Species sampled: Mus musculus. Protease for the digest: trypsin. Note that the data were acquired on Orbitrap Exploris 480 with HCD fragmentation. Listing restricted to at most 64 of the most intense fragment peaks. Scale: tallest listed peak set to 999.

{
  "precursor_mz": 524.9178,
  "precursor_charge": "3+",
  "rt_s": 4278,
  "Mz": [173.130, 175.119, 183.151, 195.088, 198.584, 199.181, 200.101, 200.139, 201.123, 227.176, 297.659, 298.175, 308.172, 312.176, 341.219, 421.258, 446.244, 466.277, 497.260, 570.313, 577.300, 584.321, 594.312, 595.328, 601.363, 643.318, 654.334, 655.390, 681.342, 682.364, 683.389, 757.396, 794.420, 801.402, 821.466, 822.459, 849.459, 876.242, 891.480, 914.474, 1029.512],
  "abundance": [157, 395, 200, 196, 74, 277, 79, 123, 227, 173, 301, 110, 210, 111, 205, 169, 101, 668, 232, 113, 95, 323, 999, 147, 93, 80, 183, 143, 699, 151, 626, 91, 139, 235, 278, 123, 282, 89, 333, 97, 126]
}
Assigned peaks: y1 at 175.119 | y2 at 312.176 | y5 at 654.334 | y6 at 801.402 | y7 at 914.474 | y8 at 1029.512 | b3 at 200.101
ID: AAGADGTDLFNEVHR
How sure: good
Chemical formula: C66H101N21O24; Cleavages seen: 7 of 14; Protein: Cytochrome b5 reductase 4 (Cyb5r4, Q3TDX8); Protein positions: 99-113; Neutral mass: 1571.732 Da; Residues whose order the peaks leave open: A1-G3, A4-T7, N11-V13
Apparently also in the isolation window: GHLLYVPLSPGQHR, charge 3, m/z 525.29; its peaks: b2 at 195.088 | b3 at 308.172 | b4 at 421.258 | y4 at 497.260 | b5 at 584.321 | y5 at 594.312 | y6 at 681.342 | b6 at 683.389 | y8 at 891.480